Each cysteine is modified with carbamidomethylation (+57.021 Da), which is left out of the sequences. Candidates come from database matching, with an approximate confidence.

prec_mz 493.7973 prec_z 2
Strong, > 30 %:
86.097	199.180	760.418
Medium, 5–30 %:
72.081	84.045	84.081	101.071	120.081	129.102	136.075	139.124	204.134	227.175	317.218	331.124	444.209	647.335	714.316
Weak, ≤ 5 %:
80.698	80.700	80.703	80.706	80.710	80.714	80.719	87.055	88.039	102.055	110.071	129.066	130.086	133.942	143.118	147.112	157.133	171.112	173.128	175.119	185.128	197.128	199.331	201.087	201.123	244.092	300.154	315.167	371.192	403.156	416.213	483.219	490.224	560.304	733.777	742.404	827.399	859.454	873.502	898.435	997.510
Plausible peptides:
1. LLISNELGK - 0.99
Calculated mass: 985.5808 Da
Explained intensity: 74%
Residues the ladder does not order: N5-E6
Identified fragments: immonium L/I (86.097), a2 (199.180), y7 (760.418), y6 (647.335), b2 (227.175), internal-ISNE (444.209), y3 (317.218), internal-SNE (331.124), y1-H2O (129.102), immonium E-H2O (84.045), y2 (204.134), immonium K-NH3 (84.081), y1 (147.112), internal-ELG (300.154), y5 (560.304), y8 (873.502), internal-IS-CO (173.128), internal-LG-CO (143.118), internal-LG (171.112), immonium E (102.055), internal-IS (201.123), internal-NE (244.092), y1-NH3 (130.086), immonium N (87.055), y6-H2O^2 (315.167), y7-H2O (742.404)
Another precursor seems to contribute: LAVAEVALSHAEDR (3+, m/z 494.26): y1 (175.119), b2 (185.128), y4 (490.224), y6 (714.316), y7 (827.399), y8 (898.435), y9 (997.510)

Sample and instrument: Biological source: Schistosoma mansoni. The sample: material: esophageal fragment of adult worm; time: adult, 45 days after mouse infection. For digestion, trypsin was used. Spectra were acquired on Q Exactive HF.